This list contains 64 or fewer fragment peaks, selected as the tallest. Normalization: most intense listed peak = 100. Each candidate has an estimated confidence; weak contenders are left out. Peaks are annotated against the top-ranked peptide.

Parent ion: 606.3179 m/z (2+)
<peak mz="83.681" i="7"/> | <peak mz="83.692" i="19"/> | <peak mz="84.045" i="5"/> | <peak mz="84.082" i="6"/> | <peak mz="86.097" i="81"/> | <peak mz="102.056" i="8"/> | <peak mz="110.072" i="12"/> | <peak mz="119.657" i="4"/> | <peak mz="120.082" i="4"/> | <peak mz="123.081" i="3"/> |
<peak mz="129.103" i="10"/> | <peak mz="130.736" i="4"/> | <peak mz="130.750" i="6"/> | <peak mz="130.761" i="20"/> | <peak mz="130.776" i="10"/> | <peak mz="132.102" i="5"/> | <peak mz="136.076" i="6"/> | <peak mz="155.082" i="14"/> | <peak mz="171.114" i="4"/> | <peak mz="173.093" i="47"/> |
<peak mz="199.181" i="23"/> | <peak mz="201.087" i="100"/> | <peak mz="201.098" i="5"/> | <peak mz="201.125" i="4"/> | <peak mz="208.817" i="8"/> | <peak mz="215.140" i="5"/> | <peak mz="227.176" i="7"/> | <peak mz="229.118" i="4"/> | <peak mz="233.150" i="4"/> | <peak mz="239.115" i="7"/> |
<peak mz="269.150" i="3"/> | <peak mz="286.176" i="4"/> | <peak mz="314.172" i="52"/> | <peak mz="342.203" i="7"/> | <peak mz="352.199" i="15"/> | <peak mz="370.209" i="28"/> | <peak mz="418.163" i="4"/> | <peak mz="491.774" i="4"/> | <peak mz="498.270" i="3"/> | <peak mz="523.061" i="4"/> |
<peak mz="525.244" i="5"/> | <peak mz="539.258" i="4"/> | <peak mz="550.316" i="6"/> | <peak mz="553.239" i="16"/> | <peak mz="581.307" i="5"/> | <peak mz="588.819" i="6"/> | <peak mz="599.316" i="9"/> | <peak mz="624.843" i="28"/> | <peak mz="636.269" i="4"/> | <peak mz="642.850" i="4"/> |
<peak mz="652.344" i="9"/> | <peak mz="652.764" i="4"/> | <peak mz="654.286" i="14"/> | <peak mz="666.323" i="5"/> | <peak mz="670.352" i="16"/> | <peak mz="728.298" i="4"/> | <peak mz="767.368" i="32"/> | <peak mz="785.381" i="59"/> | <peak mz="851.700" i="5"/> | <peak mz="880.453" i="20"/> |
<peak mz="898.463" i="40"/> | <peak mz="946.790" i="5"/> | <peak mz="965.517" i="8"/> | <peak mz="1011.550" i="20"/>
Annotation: 132.102 -> y1; 233.150 -> y2; 370.209 -> y3; 498.270 -> y4; 599.316 -> y5; 670.352 -> y6; 785.381 -> y7; 898.463 -> y8; 1011.550 -> y9; 201.087 -> b2; 314.172 -> b3; 215.140 -> y2-H2O; 352.199 -> y3-H2O; 581.307 -> y5-H2O; 652.344 -> y6-H2O; 767.368 -> y7-H2O; 880.453 -> y8-H2O; 173.093 -> a2; 286.176 -> a3; 199.181 -> internal LL-CO; 201.125 -> internal LD-CO; 227.176 -> internal LL; 229.118 -> internal LD; 239.115 -> internal HT; 342.203 -> internal LLD; 84.045 -> imm E-H2O; 86.097 -> imm L/I; 102.056 -> imm E; 110.072 -> imm H
Candidate sequences:
- AELLDATQHTL (prob. 0.99)
PTMs: none
Chemical formula: C52H86N14O19
Mass error: +1.6 ppm
Bonds covered: 9 of 10
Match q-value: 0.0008
Protein's organism: Homo sapiens

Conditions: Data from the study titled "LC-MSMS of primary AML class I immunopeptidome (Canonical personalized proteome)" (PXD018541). Taxonomy: Homo sapiens. The sample: material: leukemic blasts; clinical group: acute myeloid leukemia; extract: MHC class I peptides. Sample preparation did not include digestion with a protease. The mass spectrometer was Q Exactive HF.